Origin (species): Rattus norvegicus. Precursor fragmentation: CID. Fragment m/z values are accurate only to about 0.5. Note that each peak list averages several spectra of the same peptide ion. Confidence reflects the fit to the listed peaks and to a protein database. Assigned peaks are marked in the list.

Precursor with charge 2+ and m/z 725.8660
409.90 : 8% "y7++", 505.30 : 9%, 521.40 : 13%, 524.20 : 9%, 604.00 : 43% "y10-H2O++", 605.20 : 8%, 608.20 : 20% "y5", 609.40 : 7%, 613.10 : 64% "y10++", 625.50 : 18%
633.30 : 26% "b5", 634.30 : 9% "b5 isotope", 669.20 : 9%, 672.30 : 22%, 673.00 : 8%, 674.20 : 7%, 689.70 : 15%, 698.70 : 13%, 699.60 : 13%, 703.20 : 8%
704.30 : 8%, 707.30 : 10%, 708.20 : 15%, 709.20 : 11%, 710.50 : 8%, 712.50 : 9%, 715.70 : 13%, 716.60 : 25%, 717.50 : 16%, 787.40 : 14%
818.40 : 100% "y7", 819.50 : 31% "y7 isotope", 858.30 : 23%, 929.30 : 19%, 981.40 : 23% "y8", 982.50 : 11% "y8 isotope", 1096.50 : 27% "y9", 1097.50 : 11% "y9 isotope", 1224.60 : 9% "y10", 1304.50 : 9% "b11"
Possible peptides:
* LLQDYPISDVC(+57.02)K (0.99)
Modifications: carbamidomethylation on C11
Chemical formula: C64H103N15O21S